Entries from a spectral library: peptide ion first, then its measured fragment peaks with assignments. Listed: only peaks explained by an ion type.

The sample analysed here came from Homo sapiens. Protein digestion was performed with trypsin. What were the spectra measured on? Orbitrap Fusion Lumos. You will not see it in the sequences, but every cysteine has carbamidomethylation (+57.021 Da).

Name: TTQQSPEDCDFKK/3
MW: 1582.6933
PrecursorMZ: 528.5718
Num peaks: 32
101.071 44 immonium Q
129.102 55 y1-H2O+
130.086 78 y1-NH3+
147.113 36 y1+
175.107 86 a2+
185.092 27 b2-H2O+
203.102 54 b2+
275.208 13 y2+
313.151 12 b3-H2O+
342.131 15 internal PED
349.168 16 y5++
406.683 14 y6++
422.276 24 y3+
511.224 12 y8-NH3++
519.730 87 y8++
537.304 14 y4+
546.248 10 b5+
563.246 48 y9++
617.186 11 internal PEDCD
618.269 23 y10-H2O++
618.765 46 y10-NH3++
682.300 59 y11-H2O++
682.794 100 y11-NH3++
691.307 11 y11++
697.334 32 y5+
741.829 9 y12++
742.334 14 y12++ isotope
812.357 39 y6+
923.397 12 y7-H2O+
941.397 20 y7+
1038.455 59 y8+
1125.488 31 y9+
Confidence: firm, 99%